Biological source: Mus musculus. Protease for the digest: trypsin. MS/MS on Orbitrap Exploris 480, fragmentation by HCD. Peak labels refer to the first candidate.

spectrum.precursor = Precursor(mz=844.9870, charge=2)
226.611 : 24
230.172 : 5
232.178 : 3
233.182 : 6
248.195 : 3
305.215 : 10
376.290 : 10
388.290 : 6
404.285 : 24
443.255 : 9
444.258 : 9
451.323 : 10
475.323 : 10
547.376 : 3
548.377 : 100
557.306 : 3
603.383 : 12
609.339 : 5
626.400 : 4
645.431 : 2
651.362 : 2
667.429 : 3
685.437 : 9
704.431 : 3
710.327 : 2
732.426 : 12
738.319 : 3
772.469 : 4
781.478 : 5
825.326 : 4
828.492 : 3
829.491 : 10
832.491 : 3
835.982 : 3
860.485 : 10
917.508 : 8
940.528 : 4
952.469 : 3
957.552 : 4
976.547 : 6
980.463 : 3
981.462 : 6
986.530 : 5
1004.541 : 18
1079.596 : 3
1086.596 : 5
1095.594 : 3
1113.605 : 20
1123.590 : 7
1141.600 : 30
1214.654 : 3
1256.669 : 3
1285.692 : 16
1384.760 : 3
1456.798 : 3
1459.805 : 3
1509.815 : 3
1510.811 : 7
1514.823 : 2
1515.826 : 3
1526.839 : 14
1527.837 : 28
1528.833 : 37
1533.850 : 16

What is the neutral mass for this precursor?
Take the m/z, subtract 1.00728, multiply what remains by 2, and you get 1687.959 Da.

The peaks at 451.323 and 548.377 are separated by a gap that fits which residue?
The gap comes to 97.054. The residue that fits is proline (P), residue mass 97.053.

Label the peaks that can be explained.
[(451.323, "y1"), (548.377, "y2"), (685.437, "y3"), (772.469, "y4"), (829.491, "y5"), (957.552, "y6"), (1086.596, "y7"), (1214.654, "y8"), (1285.692, "y9"), (404.285, "b1"), (475.323, "b2"), (603.383, "b3"), (732.426, "b4"), (860.485, "b5"), (917.508, "b6"), (1004.541, "b7"), (1141.600, "b8"), (667.429, "y3-H2O"), (940.528, "y6-NH3"), (986.530, "b7-H2O"), (1123.590, "b8-H2O"), (376.290, "a1"), (704.431, "a4"), (832.491, "a5"), (976.547, "a7"), (1113.605, "a8"), (835.982, "precursor-H2O(2+)"), (305.215, "whole tag")]

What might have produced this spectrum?
[TMTpro]-VAQEQGSHPK[TMTpro] - 99%